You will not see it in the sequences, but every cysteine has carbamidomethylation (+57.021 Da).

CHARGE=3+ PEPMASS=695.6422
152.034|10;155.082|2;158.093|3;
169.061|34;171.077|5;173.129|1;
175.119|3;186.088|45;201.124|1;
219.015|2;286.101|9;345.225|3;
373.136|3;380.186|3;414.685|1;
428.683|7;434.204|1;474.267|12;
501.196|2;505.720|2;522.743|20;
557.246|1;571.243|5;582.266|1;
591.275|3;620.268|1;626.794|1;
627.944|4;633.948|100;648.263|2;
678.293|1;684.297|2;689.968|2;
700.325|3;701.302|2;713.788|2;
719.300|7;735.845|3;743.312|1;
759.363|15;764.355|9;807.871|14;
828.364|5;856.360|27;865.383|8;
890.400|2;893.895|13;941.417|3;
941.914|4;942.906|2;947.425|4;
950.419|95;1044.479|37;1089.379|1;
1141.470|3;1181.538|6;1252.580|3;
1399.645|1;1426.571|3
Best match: GQP[+15.9949]GDSGAFAHPGMP[+15.9949]GDEGLR
How sure: 75%
Marked peaks: internal PG = 155.082, a2 = 158.093, b2-NH3 = 169.061, internal P[+15.9949]G = 171.077, y1 = 175.119, b2 = 186.088, internal P[+15.9949]GD = 286.101, y3 = 345.225, internal P[+15.9949]GDS = 373.136, y7^2+ = 380.186, y4 = 474.267, internal P[+15.9949]GDSGA = 501.196, y10^2+ = 522.743, y11-H2O^2+ = 582.266, y11^2+ = 591.275, y12^2+ = 626.794, y19^3+ = 633.948, precursor-NH3^3+ = 689.968, y13^2+ = 700.325, y14^2+ = 735.845, y7 = 759.363, y15^2+ = 764.355, y16^2+ = 807.871, y17^2+ = 865.383, y8 = 890.400, y18^2+ = 893.895, y19-H2O^2+ = 941.417, y19-NH3^2+ = 941.914, y9 = 947.425, y19^2+ = 950.419, y10 = 1044.479, y11 = 1181.538, y12 = 1252.580, y13 = 1399.645

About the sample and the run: The study covers Caenorhabditis briggsae and Pristionchus pacificus. Conditions of this sample: material: whole animals (gravid adults); genotype: wild type; treatment: IgG control (rabbit IgG); time: adult; extract: immunoprecipitation. The protein sample was treated with trypsin for digestion. Fragment spectra were generated by HCD and measured on Q Exactive Plus.